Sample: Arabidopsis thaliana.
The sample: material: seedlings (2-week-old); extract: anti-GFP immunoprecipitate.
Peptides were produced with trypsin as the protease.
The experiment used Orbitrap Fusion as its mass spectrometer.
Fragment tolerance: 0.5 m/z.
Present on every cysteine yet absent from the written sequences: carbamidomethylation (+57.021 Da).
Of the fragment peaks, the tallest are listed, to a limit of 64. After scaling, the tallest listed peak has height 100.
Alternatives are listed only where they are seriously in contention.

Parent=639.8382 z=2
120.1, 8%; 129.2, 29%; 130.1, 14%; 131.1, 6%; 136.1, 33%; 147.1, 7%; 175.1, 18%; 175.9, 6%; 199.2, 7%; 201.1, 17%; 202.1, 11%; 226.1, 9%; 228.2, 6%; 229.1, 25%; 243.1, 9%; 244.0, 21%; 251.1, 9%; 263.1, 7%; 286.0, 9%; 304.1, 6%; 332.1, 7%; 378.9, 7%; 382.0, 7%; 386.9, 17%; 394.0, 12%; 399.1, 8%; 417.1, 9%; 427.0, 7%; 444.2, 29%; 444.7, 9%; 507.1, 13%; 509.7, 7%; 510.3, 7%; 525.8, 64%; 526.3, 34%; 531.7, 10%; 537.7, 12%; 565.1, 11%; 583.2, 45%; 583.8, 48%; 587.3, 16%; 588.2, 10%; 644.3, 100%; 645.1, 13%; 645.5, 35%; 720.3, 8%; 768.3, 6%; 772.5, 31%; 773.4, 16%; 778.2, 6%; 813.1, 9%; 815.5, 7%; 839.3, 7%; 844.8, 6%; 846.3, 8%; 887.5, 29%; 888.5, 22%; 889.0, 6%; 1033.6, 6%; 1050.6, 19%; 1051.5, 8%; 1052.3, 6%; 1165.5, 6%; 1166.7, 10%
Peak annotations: 175.1 (y1), 304.1 (y2), 417.1 (y3), 587.3 (y5), 644.3 (y6), 772.5 (y7), 386.9 (y7++), 887.5 (y8), 444.2 (y8++), 1050.6 (y9), 525.8 (y9++), 1165.5 (y10), 583.2 (y10++), 229.1 (b2), 507.1 (b4), 286.0 (y2-H2O), 399.1 (y3-H2O), 1033.6 (y9-NH3), 201.1 (a2), 136.1 (immonium Y), 773.4 (y7 isotope), 1051.5 (y9 isotope)
Peptide: IDYDKGGLIER
Confidence: confident, 99%
PTMs: none; Formula: C56H91N15O19; Theoretical neutral mass: 1277.6616 Da; Precursor error: +0.2 ppm; Share of listed intensity explained: 52%; Bond coverage: 9 of 10; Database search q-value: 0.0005; Precursor neutral mass: 1277.662 Da